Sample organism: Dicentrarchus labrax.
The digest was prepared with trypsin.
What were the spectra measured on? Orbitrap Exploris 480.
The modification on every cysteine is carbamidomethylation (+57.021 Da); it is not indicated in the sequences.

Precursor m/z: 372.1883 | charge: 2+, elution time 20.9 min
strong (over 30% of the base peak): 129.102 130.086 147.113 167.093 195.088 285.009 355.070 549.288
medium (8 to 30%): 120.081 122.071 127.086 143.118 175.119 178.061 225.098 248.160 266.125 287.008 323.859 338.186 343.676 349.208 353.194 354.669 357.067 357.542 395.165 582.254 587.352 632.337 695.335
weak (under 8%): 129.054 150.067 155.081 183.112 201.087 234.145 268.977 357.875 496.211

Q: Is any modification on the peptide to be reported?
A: No modifications to list.

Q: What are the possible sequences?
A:
1. GHATETK 90%
2. GHAETTK 5%

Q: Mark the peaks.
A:
| m/z | ion |
|---|---|
| 147.11 | y1 |
| 248.16 | y2 |
| 549.29 | y5 |
| 343.68 | y6++ |
| 195.09 | b2 |
| 266.13 | b3 |
| 496.21 | b5 |
| 129.10 | y1-H2O |
| 130.09 | y1-NH3 |
| 167.09 | a2 |

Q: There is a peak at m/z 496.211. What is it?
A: Identity of m/z 496.211: b5 - the first 5 residues (GHATE), charge 1+.

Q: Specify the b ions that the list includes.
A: b2, b3 and b5.

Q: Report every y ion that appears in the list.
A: y1, y2, y5 and y6.

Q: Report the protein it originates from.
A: DUF4585 domain-containing protein (LOC127354600, A0A8C4DL61), residues 34 to 40.